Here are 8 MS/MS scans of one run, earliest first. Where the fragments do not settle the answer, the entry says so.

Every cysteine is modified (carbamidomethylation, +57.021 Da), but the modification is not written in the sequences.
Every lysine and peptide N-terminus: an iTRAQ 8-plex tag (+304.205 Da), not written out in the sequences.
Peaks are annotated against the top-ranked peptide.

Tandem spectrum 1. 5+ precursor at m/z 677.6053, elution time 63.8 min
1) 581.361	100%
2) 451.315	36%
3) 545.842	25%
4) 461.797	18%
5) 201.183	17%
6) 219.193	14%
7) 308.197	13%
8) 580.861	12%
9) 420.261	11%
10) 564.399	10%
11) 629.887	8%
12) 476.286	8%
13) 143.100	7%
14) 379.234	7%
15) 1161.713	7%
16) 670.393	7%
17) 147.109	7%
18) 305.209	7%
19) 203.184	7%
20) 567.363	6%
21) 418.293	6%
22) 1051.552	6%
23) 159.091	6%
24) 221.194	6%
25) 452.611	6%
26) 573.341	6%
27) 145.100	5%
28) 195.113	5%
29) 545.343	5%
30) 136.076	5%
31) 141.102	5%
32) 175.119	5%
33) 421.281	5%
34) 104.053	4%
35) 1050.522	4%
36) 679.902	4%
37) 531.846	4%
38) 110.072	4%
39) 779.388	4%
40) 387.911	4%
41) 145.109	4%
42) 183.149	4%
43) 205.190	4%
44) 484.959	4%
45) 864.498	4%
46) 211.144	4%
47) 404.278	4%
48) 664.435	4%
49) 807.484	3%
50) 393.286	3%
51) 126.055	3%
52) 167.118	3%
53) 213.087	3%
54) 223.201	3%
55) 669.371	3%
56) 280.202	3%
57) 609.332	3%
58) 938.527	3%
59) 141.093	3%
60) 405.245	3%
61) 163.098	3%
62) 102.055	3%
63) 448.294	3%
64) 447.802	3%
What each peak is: y1+ at 451.315, y2+ at 564.399, y4+ at 807.484, y5+ at 938.527, y9++ at 679.902, b4++ at 461.797, b6++ at 545.842, b7+ at 1161.713, b7++ at 581.361, b8++ at 629.887, internal PP-CO at 167.118, internal PL-CO at 183.149, internal PP at 195.113, internal PL at 211.144, internal PPL at 308.197, internal PPLA at 379.234, internal PPPL at 405.245, internal PPLI at 421.281, internal PPPLA at 476.286, Imm-E at 102.055, Imm-M at 104.053, cleaved tag at 305.209
Top hit: KGGAPAAPPPPPPPLAPPLIMENLK via the M+1 peak
Certainty: 90%
Other candidates: none in contention
Modified residues: only the fixed ones
Calculated monoisotopic mass: 3381.9979 Da

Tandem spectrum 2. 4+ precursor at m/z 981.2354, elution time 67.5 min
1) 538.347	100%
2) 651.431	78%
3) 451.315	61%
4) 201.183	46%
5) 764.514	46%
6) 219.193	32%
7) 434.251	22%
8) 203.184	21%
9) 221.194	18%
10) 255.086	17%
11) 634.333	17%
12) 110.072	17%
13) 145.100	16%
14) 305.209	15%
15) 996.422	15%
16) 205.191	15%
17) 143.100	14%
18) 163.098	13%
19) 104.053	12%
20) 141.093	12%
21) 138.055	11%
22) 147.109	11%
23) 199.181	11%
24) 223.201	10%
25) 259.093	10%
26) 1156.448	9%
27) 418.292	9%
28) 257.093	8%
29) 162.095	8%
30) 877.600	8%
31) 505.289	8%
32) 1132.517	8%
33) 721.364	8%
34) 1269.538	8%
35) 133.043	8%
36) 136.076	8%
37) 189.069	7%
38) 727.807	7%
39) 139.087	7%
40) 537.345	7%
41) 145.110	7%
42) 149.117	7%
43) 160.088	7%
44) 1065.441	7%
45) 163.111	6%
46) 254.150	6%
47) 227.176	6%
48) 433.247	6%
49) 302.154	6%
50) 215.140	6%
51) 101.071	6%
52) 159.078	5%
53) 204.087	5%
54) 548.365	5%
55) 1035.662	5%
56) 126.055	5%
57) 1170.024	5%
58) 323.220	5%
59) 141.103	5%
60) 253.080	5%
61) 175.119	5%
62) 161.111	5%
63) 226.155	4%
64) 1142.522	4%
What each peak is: y1+ at 451.315, y2+ at 538.347, y3+ at 651.431, y4+ at 764.514, y5+ at 877.600, y7+ at 1035.662, b1+ at 434.251, b2+ at 505.289, b3+ at 634.333, b4+ at 721.364, b6+ at 996.422, b7+ at 1156.448, b8+ at 1269.538, b18++ at 1170.024, b17-H2O++ at 1132.517, internal GM at 189.069, internal LL-CO at 199.181, internal LT at 215.140, internal LL at 227.176, Imm-Q at 101.071, Imm-M at 104.053, Imm-H at 110.072, Imm-C(cam) at 133.043, cleaved tag at 305.209
Top hit: EAESCDCLQGFQ(+0.98)LTHSLGGGTGSGMGTLLISK via the M+1 peak
Certainty: 40%
Other candidates: EAESCDCLQGFQLTHSLGGGTGSGMGTLLISK via the M+2 peak - 20%; EAESCDCLQGFQLTHSLGGGTGSGMGTLLLSK via the M+2 peak - 20%; EAESCDCLQ(+0.98)GFQLTHSLGGGTGSGMGTLLISK via the M+1 peak - 5%

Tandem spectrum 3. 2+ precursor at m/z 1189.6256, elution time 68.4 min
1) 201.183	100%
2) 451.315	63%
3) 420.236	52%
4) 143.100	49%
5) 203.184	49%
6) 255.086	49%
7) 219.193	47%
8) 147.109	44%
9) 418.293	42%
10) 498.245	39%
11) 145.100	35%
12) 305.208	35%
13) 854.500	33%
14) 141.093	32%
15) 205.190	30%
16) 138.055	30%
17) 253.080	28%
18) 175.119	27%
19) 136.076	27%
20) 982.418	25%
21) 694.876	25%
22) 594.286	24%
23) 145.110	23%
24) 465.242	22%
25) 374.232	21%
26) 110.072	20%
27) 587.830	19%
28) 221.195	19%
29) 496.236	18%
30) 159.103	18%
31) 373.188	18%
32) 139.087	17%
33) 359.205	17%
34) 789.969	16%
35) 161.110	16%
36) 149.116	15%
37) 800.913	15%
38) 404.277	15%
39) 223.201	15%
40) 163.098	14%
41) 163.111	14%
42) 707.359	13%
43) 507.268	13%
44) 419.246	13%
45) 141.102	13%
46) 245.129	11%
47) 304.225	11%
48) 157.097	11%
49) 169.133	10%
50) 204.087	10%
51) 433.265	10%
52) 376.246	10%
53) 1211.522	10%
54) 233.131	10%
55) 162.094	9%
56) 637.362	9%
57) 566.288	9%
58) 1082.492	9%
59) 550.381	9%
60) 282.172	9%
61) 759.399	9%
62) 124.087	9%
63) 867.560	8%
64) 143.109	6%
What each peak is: y1+ at 451.315, y2+ at 550.381, y5+ at 867.560, b1+ at 465.242, b2+ at 594.286, b3+ at 707.359, b5+ at 982.418, a2+ at 566.288, cleaved tag at 305.208
Top hit: CELCDVELADLGFVK via the M+2 peak
Certainty: 65%
Other candidates: none in contention

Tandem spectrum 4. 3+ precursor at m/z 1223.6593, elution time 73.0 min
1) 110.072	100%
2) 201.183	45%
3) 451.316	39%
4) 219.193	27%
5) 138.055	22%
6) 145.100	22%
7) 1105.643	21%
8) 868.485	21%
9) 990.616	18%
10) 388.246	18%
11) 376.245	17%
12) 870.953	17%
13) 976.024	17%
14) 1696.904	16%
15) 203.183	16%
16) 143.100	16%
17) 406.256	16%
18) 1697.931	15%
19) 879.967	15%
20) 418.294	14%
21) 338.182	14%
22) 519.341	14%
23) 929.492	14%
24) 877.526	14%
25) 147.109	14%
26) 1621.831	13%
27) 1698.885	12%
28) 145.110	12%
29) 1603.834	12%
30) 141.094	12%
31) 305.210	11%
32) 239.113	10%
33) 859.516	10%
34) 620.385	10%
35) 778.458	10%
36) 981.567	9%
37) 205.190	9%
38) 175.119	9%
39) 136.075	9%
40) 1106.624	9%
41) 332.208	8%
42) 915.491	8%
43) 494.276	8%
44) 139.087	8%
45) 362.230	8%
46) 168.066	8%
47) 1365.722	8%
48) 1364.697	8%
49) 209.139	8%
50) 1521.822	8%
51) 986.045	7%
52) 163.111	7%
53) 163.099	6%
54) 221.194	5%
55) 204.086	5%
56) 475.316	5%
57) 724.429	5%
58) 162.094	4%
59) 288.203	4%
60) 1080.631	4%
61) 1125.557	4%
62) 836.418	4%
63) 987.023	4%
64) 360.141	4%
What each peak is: y1+ at 451.316, y3+ at 724.429, y5+ at 868.485, y6+ at 981.567, y7+ at 1080.631, y13+ at 1696.904, b1+ at 406.256, b2+ at 519.341, b3+ at 620.385, b5+ at 778.458, b6+ at 877.526, b7+ at 990.616, b8+ at 1105.643, b11+ at 1364.697, b14+ at 1621.831, b15++ at 879.967, b16++ at 929.492, b17++ at 986.045, b6-H2O+ at 859.516, b14-H2O+ at 1603.834, b15-H2O++ at 870.953, internal TH at 239.113, internal VTH at 338.182, Imm-H at 110.072, Imm-Y at 136.075, cleaved tag at 305.210
Top hit: TLTGTVIDSGDGVTHVIPVAEGYVIGSCIK via the M+2 peak
Certainty: 99%
Other candidates: none in contention
Modified residues: only the fixed ones
Calculated monoisotopic mass: 3665.9800 Da

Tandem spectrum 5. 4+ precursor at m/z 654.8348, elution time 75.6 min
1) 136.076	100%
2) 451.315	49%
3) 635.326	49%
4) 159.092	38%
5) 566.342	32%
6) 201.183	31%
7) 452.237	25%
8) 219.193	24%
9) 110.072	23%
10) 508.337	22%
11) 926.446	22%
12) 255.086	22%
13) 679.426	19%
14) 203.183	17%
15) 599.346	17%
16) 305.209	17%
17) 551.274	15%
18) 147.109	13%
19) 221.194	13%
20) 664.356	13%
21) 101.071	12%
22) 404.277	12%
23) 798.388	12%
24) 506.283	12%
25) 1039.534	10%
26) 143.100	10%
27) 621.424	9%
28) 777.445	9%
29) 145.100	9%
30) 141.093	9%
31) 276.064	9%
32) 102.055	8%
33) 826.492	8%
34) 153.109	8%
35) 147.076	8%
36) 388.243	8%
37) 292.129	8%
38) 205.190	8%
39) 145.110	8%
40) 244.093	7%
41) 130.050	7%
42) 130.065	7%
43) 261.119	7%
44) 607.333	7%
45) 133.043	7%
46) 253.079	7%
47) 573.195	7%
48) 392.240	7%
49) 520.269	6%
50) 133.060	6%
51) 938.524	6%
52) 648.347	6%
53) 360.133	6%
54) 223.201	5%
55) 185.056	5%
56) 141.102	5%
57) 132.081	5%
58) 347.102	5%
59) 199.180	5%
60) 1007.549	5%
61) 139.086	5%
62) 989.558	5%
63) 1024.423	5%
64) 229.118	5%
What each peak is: y1+ at 451.315, y2+ at 566.342, y3+ at 679.426, y4+ at 826.492, y5+ at 989.558, b1+ at 392.240, b2+ at 506.283, b3+ at 635.326, b4+ at 798.388, b5+ at 926.446, b6+ at 1039.534, a3+ at 607.333, internal DCA at 347.102, internal CAQ at 360.133, Imm-Q at 101.071, Imm-E at 102.055, Imm-C(cam) at 133.043, Imm-Y at 136.076, cleaved tag at 305.209
Top hit: SNEYQLIDCAQYFLDK via the M+1 peak
Certainty: 95%
Other candidates: none in contention
Modified residues: only the fixed ones
Calculated monoisotopic mass: 2614.3199 Da

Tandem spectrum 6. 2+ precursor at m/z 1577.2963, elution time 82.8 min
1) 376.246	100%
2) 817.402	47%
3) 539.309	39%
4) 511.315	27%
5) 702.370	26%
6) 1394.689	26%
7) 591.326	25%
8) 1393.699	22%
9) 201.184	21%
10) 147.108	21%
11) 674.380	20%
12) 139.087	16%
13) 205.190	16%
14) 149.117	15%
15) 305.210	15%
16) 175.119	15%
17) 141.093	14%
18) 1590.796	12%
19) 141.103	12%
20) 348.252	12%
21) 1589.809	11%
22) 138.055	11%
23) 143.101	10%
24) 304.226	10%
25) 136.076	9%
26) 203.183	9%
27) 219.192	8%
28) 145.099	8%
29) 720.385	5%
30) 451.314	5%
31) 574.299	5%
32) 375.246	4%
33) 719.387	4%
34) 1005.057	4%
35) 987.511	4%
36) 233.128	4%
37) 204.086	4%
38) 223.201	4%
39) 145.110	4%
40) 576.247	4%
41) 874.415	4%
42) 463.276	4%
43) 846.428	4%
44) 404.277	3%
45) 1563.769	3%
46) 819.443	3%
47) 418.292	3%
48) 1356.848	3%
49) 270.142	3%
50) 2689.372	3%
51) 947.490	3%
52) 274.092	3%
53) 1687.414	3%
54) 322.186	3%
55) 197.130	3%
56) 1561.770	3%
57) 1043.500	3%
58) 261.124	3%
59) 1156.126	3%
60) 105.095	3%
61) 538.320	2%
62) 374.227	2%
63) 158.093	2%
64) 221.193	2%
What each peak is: y1+ at 175.119, y2+ at 322.186, y5+ at 591.326, y6+ at 719.387, y8+ at 947.490, y11+ at 1393.699, y13+ at 1589.809, b1+ at 376.246, b2+ at 539.309, b3+ at 702.370, b4+ at 817.402, b5+ at 874.415, b6+ at 987.511, y1-NH3+ at 158.093, y5-NH3+ at 574.299, a1+ at 348.252, a2+ at 511.315, a3+ at 674.380, a5+ at 846.428, internal PV at 197.130, internal PY-CO at 233.128, internal PY at 261.124, internal PAT at 270.142, internal PYWE at 576.247, Imm-Y at 136.076, cleaved tag at 305.210, y6+ 13C at 720.385
Top hit: AYYN(+0.98)GISLFNNPVPYWEVQPATFR via the M+2 peak
Certainty: 90%
Other candidates: none in contention
Modified residues: deamidation on N4
Calculated monoisotopic mass: 3150.5758 Da

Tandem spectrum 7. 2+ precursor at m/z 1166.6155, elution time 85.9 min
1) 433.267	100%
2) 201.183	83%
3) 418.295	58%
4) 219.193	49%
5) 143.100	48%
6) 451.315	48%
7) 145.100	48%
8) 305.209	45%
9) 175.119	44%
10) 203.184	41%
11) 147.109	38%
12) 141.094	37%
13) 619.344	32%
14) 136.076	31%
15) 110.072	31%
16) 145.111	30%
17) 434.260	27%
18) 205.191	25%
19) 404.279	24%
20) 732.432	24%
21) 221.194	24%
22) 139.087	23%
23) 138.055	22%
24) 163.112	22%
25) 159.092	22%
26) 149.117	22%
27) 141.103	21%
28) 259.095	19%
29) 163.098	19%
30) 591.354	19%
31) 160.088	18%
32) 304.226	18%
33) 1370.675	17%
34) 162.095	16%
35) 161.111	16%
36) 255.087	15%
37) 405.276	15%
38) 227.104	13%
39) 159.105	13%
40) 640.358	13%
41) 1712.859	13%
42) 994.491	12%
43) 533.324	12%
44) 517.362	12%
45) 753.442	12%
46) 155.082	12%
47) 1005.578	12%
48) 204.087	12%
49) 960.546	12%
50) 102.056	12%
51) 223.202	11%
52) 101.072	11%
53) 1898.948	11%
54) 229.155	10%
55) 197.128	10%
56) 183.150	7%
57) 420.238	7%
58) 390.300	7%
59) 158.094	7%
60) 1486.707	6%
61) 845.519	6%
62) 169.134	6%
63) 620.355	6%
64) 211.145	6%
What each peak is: y1+ at 175.119, y12+ at 1370.675, b1+ at 433.267, b2+ at 619.344, b3+ at 732.432, b4+ at 845.519, b5+ at 960.546, y1-NH3+ at 158.094, a1+ at 405.276, a2+ at 591.354, Imm-Q at 101.072, Imm-E at 102.056, Imm-Y at 136.076, Imm-W at 159.092
Top hit: QWLIDTLYAFNSGNVER via the M+2 peak
Certainty: 65%
Other candidates: none in contention

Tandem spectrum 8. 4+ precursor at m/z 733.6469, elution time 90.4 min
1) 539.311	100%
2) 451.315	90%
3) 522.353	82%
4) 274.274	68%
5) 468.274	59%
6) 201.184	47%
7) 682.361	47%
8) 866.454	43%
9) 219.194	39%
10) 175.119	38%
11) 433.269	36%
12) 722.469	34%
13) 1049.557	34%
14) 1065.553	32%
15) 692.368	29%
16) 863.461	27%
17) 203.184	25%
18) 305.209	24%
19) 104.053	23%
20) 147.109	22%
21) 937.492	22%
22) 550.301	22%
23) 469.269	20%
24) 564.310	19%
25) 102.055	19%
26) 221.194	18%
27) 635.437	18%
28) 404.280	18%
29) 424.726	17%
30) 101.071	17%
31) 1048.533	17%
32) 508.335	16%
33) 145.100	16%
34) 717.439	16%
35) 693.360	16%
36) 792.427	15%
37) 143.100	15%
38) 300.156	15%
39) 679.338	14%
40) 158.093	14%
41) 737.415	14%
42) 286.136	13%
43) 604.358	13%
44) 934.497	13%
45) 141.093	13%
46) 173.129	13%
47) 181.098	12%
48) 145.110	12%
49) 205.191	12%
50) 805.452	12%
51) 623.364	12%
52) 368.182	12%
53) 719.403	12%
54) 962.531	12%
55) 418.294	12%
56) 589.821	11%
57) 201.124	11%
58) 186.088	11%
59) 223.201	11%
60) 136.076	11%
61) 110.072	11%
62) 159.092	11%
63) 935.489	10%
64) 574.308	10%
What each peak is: y1+ at 451.315, y2+ at 522.353, y3+ at 635.437, y4+ at 722.469, y19++++ at 574.308, b1+ at 468.274, b2+ at 539.311, b4+ at 737.415, b5+ at 866.454, b6+ at 937.492, b7+ at 1065.553, b4-H2O+ at 719.403, b7-NH3+ at 1048.533, internal DAL at 300.156, Imm-Q at 101.071, Imm-E at 102.055, Imm-M at 104.053, Imm-Y at 136.076, cleaved tag at 305.209
Top hit: YAPTEAQLNAVDALIDSMSLAK via the M+2 peak
Certainty: 80%
Other candidates: YAPTEAQLN(+0.98)AVDALIDSMSLAK via the M+1 peak - 10%

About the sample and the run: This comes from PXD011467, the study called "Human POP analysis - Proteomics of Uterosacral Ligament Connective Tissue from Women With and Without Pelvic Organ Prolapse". The biological source of the sample is Homo sapiens. Sample conditions: material: uterosacral ligament connective tissue. enzyme=trypsin. Data were collected on Q Exactive.